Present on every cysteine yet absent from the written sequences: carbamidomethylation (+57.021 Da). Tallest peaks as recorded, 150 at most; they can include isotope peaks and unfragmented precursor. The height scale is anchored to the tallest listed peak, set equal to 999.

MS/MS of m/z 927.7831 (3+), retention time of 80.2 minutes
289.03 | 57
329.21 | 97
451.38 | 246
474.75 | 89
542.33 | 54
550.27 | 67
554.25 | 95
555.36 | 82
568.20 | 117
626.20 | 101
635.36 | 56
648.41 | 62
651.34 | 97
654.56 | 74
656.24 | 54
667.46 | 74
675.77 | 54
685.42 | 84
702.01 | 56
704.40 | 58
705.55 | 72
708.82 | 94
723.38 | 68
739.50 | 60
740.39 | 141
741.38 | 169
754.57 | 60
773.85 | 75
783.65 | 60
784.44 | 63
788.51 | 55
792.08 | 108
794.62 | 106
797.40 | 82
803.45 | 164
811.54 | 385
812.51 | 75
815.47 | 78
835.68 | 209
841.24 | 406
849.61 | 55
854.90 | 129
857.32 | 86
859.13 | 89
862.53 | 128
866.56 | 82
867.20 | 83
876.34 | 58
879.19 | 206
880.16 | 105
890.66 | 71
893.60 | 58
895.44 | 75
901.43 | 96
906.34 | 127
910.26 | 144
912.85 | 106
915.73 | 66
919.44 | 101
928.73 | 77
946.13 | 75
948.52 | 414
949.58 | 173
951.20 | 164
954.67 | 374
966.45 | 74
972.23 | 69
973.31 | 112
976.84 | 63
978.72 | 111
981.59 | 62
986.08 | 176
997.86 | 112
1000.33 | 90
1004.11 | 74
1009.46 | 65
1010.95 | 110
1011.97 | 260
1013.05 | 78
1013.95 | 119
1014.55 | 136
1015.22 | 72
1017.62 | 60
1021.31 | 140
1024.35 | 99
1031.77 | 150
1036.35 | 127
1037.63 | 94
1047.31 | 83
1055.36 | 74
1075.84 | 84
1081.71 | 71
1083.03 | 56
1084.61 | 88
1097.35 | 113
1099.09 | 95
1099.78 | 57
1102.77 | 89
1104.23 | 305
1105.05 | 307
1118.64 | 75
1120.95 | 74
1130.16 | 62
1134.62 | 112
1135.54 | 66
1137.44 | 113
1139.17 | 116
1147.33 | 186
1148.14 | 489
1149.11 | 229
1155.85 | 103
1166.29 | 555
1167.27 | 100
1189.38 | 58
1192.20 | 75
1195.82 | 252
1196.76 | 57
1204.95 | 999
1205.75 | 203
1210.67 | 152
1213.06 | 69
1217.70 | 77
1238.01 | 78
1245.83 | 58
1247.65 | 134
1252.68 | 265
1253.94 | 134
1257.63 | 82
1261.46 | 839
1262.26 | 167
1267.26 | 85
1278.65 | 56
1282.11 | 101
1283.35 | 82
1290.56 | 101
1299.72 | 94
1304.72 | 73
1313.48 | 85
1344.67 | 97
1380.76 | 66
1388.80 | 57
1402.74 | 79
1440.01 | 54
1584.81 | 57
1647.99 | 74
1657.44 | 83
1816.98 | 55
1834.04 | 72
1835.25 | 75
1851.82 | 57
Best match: FLINSGELAGLGWGPLWHASSDFER and a sodium ion in place of a proton (+21.982 Da), position not fixed by the fragments - fairly high
Source protein: Small ribosomal subunit protein mS29 (Tb06.3A7.780, Q585C2) | Protein positions: 415-439 | Measured neutral mass: 2780.327 Da
Explained peaks:
451.38 → y3
635.36 → y5-H2O
723.38 → y6-NH3
740.39 → y6
783.65 → b7
794.62 → y13(2+)
811.54 → y7
812.51 → y7 13C
841.24 → y23(3+)
948.52 → y8
986.08 → b18(2+)
1000.33 → y18(2+)
1075.84 → y19(2+)
1104.23 → y20(2+)
1134.62 → y9
1135.54 → y9 13C
1166.29 → b22(2+)
1204.95 → y22(2+)
1247.65 → y10
1261.46 → y23(2+)
1344.67 → y11
1380.76 → b13
1647.99 → b16
1834.04 → b17

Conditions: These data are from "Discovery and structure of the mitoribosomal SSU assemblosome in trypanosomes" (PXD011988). The biological material was derived from Trypanosoma brucei brucei TREU927. Sample conditions: strain: TREU927; material: affinity-purified mitoribosomal small subunit assembly intermediate. The enzyme used for digestion was trypsin. MS used: LTQ Orbitrap Elite. Fragment masses are of low resolution, good to about 0.5 m/z.